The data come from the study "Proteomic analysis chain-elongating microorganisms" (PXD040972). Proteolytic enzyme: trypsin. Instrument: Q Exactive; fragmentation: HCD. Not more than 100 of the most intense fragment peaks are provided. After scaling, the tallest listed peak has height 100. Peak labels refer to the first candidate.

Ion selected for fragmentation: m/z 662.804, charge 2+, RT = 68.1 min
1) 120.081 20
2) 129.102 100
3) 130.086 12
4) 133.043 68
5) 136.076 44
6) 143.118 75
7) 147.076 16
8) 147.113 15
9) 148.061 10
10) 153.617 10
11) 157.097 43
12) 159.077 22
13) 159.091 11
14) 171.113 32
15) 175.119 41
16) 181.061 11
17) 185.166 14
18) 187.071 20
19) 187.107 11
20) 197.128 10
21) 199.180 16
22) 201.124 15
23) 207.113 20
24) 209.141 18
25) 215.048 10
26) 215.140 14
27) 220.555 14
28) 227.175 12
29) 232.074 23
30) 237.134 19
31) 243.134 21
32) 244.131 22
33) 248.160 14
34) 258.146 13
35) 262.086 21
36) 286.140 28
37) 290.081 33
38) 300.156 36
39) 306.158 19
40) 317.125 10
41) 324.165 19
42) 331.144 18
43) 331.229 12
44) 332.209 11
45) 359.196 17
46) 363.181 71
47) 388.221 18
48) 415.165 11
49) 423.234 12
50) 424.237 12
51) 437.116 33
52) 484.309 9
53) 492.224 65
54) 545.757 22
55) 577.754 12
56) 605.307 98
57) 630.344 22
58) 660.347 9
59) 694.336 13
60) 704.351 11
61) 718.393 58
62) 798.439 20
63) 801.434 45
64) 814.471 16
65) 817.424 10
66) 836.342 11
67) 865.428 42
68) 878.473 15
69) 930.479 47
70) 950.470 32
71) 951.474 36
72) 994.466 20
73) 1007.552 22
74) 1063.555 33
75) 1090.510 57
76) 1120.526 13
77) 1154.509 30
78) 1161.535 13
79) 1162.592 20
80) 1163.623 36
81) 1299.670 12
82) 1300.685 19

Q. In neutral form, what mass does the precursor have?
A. Using (m/z − 1.00728) × 2, the mass is 1323.593 Da.

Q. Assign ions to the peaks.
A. 175.119 y1 | 306.158 y2 | 363.181 y3 | 492.224 y4 | 605.307 y5 | 718.393 y6 | 865.428 y7 | 994.466 y8 | 1154.509 y9 | 577.754 y9^2+ | 171.113 b2 | 331.144 b3 | 801.434 y7-CH4SO | 930.479 y8-CH4SO | 1090.510 y9-CH4SO | 545.757 y9-CH4SO^2+ | 1161.535 y10-CH4SO | 143.118 a2 | 300.156 internal-IEG | 437.116 internal-C[Carbamidomethyl]EM[Oxidation] | 133.043 C(cam) immonium

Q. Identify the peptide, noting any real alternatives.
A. VAC[Carbamidomethyl]EM[Oxidation]LIEGMR
Conf.: 0.99

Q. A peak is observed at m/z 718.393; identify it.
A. At m/z 718.393 the ion is y6, which denotes the last 6 residues (LIEGMR), charge 1+.